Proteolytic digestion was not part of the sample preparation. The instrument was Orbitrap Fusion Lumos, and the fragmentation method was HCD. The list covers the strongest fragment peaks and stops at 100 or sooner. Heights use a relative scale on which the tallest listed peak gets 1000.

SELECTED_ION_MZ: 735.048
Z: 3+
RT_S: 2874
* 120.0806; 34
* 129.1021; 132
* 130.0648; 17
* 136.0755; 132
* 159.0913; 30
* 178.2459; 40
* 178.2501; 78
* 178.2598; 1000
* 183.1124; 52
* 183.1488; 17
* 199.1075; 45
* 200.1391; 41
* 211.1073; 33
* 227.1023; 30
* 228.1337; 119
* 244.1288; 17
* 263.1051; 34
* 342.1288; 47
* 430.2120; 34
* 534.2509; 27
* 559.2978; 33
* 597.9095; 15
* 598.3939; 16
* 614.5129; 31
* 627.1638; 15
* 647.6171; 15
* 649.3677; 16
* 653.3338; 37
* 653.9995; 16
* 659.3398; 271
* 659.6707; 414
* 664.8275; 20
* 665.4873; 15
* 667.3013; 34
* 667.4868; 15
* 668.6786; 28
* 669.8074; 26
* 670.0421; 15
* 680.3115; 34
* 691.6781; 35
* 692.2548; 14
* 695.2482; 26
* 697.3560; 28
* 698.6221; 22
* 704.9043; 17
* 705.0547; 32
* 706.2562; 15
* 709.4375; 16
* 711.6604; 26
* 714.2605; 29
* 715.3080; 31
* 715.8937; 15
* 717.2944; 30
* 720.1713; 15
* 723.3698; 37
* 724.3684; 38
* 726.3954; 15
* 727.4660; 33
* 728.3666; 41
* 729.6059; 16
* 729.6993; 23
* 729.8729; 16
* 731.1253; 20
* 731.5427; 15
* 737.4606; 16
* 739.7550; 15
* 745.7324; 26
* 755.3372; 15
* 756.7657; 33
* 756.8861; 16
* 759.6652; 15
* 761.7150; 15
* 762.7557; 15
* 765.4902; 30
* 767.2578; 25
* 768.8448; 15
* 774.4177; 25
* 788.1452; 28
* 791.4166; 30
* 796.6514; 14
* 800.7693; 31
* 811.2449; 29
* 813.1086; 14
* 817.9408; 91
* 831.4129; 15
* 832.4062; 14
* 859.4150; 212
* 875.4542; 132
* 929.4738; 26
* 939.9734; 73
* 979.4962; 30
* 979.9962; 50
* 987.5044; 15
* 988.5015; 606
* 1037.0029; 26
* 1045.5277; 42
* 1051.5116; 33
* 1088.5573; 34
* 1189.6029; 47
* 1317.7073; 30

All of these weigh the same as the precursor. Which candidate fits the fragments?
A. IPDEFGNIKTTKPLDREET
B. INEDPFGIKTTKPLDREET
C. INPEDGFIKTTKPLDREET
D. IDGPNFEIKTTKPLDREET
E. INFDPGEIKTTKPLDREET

Choose C, INPEDGFIKTTKPLDREET. Matches among the b and y ions: 9 for A, 12 for B, 14 for C, 9 for D and 11 for E.

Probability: 99%
Marked peaks: 988.5015 is y17++, 659.6707 is y17+++ isotope, 659.3398 is y17+++, 859.4150 is y7+, 875.4542 is y15++, 228.1337 is b2+, 817.9408 is y14++, 939.9734 is y16++, 979.9962 is y17-NH3++, 1189.6029 is y10+, 342.1288 is internal-PED, 1045.5277 is y18++, 200.1391 is a2+, 120.0806 is immonium F, 430.2120 is y7++, 1088.5573 is y9+, 211.1073 is b2-NH3+, 1317.7073 is y11+, 979.4962 is y17-H2O++, 697.3560 is y18+++, 534.2509 is y4+, 1037.0029 is y18-NH3++, 987.5044 is y8+, 755.3372 is b7-H2O+, 715.8937 is y12++